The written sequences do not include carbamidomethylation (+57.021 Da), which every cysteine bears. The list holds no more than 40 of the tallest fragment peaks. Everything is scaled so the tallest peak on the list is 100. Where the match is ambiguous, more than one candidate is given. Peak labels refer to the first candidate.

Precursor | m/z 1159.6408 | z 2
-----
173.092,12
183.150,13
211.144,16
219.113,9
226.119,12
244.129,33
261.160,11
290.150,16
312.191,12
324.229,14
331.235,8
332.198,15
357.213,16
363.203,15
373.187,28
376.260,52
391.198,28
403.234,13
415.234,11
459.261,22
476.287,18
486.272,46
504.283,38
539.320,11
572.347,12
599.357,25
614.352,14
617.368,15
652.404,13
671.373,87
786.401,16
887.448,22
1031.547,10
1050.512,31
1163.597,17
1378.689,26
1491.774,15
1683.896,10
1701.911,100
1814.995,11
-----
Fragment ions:
m/z 331.24: y3 +ALK
m/z 614.35: y6 +PGE
m/z 671.37: y7 +G
m/z 786.40: y8 +D
m/z 887.45: y9 +T
m/z 1050.51: y10 +Y
m/z 1163.60: y11 +I
m/z 1378.69: y13 +SQ
m/z 1491.77: y14 +L
m/z 1701.91: y16 +PI
m/z 1815.00: y17 +L
m/z 173.09: b2 +TA
m/z 244.13: b3 +A
m/z 391.20: b4 +F
m/z 504.28: b5 +L
m/z 617.37: b6 +L
m/z 1683.90: y16-H2O
m/z 226.12: b3-H2O
m/z 373.19: b4-H2O
m/z 486.27: b5-H2O
m/z 599.36: b6-H2O
m/z 363.20: a4
m/z 476.29: a5
m/z 183.15: int. LP-CO
m/z 211.14: int. LP
m/z 219.11: int. AF
m/z 261.16: int. FL
m/z 290.15: int. AAF
m/z 324.23: int. LLP
m/z 332.20: int. AFL
m/z 403.23: int. AAFL
m/z 539.32: int. PILSQ
m/z 652.40: int. PILSQI
Possible peptides:
1. TAAFLLPILSQIYTDGPGEALK: confident, 99%
PTMs: none
Error: +4.4 ppm
Share of listed intensity explained: 85%
Bonds covered: 14 of 21
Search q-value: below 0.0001
Source protein: ATP-dependent RNA helicase DDX3Y (Ddx3y, Q62095)
Protein positions: 230-251

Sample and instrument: The sample originates from Mus musculus. Experimental condition: genotype: wild type. The digestion used trypsin. Peptides were fragmented with HCD.